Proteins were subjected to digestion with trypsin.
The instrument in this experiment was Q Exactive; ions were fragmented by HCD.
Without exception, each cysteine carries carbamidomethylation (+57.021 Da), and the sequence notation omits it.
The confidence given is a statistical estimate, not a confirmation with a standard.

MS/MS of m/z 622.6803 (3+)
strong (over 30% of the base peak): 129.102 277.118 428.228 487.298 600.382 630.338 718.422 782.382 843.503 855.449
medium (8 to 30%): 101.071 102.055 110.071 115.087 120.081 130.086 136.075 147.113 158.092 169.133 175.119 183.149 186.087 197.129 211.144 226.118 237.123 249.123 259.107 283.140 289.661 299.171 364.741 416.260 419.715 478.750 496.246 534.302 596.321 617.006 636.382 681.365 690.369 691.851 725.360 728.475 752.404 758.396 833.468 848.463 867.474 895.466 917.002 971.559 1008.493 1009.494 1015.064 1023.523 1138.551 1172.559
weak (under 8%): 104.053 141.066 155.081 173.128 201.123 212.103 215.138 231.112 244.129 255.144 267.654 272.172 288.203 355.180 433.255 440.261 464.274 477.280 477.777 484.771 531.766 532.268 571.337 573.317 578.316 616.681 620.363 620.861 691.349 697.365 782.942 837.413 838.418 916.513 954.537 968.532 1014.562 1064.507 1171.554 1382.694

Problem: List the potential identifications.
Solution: RLYYEGLQDKLAQIR
P(correct): 99%

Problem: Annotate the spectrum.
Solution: 600.382 y5, 782.382 b6, 487.298 y4, 843.503 y7, 895.466 b7, 175.119 y1, 289.661 b4-H2O++, 136.075 imm. Y, 867.474 a7, 1138.551 b9, 728.475 y6, 617.006 precursor-NH3+++, 101.071 imm. Q, 158.092 y1-NH3, 725.360 b5, 971.559 y8, 1023.523 b8, 102.055 imm. E, 681.365 b11-H2O++, 596.321 b4, 690.369 b11++, 364.741 y6++, 416.260 y3, 954.537 y8-NH3, 433.255 b3, 571.337 y10++, 244.129 internal-DK, 288.203 y2, 477.280 y8-H2O++, 697.365 a5
Likely interfering peptide: NALANPLYCPDYRIGK (3+, m/z 622.32): 147.113 y1, 186.087 b2, 299.171 b3, 636.382 y5, 848.463 y7, 1008.493 y8, 1171.554 y9